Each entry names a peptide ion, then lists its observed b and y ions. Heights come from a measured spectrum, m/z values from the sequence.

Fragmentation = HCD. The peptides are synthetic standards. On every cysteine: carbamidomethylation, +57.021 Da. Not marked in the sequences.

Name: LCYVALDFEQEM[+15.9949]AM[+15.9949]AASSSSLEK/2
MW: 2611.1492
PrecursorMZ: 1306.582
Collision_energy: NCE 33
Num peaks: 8
147.113 45 y1
276.155 56 y2
476.271 51 y4
563.304 34 y5
650.336 48 y6
737.368 65 y7
808.405 100 y8
879.442 81 y9

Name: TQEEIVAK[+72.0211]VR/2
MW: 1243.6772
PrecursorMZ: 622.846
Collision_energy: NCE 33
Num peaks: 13
175.119 100 y1
230.114 9 b2
274.187 1 y2
359.156 3 b3
474.303 2 y3
488.199 3 b4
545.341 5 y4
601.283 2 b5
644.409 8 y5
757.493 6 y6
771.388 2 b7
886.536 5 y7
1015.578 16 y8

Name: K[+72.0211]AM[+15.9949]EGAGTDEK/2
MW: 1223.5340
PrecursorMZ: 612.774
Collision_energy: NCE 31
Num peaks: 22
147.113 28 y1
272.160 78 b2
275.129 1 y5++
276.155 41 y2
391.182 19 y3
419.196 45 b3
475.200 5 b9++
477.198 14 y9++
492.230 12 y4
512.716 4 y10++
548.238 100 b4
549.251 48 y5
605.260 2 b5
620.289 13 y6
676.297 5 b6
677.310 66 y7
733.319 2 b7
806.353 57 y8
949.393 2 b9
953.388 64 y9
1024.425 43 y10
1078.436 12 b10

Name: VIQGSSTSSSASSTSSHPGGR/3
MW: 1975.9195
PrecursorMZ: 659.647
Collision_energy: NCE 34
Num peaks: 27
213.160 28 b2
232.140 4 y2
289.162 5 y3
341.218 10 b3
386.215 100 y4
398.240 3 b4
443.212 4 y9++
486.728 8 y10++
522.247 6 y11++
523.274 17 y5
565.763 12 y12++
609.279 14 y13++
610.306 12 y6
652.795 23 y14++
697.338 25 y7
703.319 24 y15++
746.835 11 y16++
790.351 10 y17++
798.385 21 y8
818.862 41 y18++
882.891 17 y19++
885.417 23 y9
972.449 39 y10
1043.486 29 y11
1130.518 28 y12
1217.551 19 y13
1304.583 17 y14

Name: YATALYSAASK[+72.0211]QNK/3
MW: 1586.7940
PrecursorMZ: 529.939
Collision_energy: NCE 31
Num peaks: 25
131.081 28 y2++
147.113 37 y1
235.108 33 b2
261.156 24 y2
295.169 5 y4++
336.155 17 b3
338.685 17 y5++
374.203 12 y6++
407.193 17 b4
409.722 5 y7++
453.238 2 y8++
520.277 40 b5
534.770 1 y9++
589.330 58 y4
591.312 3 y10++
664.330 6 b12++
676.362 95 y5
677.354 48 y12++
683.340 11 b6
721.352 1 b13++
747.400 100 y6
818.437 32 y7
905.469 38 y8
999.478 1 b10
1068.532 11 y9

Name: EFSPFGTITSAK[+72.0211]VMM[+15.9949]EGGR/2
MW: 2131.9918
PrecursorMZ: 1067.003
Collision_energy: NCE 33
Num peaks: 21
175.119 17 y1
232.140 7 y2
277.118 14 b2
289.162 42 y3
364.150 5 b3
418.204 22 y4
565.240 19 y5
696.280 34 y6
795.349 32 y7
879.425 3 b8
885.432 5 y16++
995.465 25 y8
1066.502 28 y9
1067.504 14 b10
1153.534 49 y10
1254.582 100 y11
1367.666 37 y12
1468.713 10 y13
1525.735 26 y14
1672.803 6 y15
1769.856 5 y16